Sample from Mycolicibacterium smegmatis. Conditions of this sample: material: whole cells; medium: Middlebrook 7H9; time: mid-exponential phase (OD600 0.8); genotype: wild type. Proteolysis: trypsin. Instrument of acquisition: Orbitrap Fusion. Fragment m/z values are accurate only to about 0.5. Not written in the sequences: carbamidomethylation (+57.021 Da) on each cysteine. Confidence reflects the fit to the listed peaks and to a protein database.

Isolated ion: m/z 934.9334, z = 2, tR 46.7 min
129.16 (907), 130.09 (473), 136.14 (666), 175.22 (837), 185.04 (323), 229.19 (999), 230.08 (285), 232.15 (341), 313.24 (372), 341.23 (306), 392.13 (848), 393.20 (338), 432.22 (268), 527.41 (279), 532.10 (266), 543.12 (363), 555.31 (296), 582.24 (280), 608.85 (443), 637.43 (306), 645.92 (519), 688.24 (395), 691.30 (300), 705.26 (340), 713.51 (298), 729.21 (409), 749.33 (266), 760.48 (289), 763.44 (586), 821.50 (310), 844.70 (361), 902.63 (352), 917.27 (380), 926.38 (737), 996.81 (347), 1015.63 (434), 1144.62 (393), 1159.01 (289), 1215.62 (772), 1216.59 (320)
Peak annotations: y1+ (175.22); y7+ (763.44); y9+ (1015.63); y10+ (1144.62); y11+ (1215.62); b2+ (229.19); b3+ (392.13); b4+ (555.31); b10++ (582.24); a4+ (527.41); p-H2O++ (926.38); immonium Y (136.14); y11+ iso1 (1216.59)
Rank 1: NNYYVAEHDGTVSIMR, probability 99%
Modified residues: none
Formula: C80H121N23O27S
Error: -0.0 ppm
Intensity explained: 43%
Cleavages seen: 9 of 15
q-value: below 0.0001
Observed mass: 1867.852 Da
Residues the ladder does not order: H8-D9, T11-M15